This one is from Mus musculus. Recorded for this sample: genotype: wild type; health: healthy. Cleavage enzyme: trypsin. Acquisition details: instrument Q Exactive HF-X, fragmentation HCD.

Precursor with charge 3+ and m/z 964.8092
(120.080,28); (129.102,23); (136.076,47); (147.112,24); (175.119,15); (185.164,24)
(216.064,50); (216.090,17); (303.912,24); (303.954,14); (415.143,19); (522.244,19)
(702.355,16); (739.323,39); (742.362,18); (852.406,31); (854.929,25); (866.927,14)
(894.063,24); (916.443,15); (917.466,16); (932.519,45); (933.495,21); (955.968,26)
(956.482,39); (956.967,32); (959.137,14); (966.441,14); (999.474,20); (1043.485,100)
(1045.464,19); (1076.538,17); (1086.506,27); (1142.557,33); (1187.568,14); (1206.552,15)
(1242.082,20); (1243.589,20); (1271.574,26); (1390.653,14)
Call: VLREEDSKDVMSLFTVPEDC(cam)PIGQK
Confidence: probable, 90%
Molecular formula: C124H202N32O43S2; Share of listed intensity explained: 39%; Backbone bonds with an ion: 7 of 24; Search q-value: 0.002; Species: Mus musculus
Peak identities: [(147.112, "y1"), (702.355, "y6"), (1043.485, "y9"), (522.244, "y9++"), (1142.557, "y10"), (1243.589, "y11"), (1390.653, "y12"), (742.362, "b6"), (129.102, "y1-H2O"), (852.406, "y15-H2O++"), (866.927, "b15-H2O++"), (916.443, "b16-H2O++"), (185.164, "a2"), (959.137, "precursor-NH3+++"), (120.080, "Imm-F")]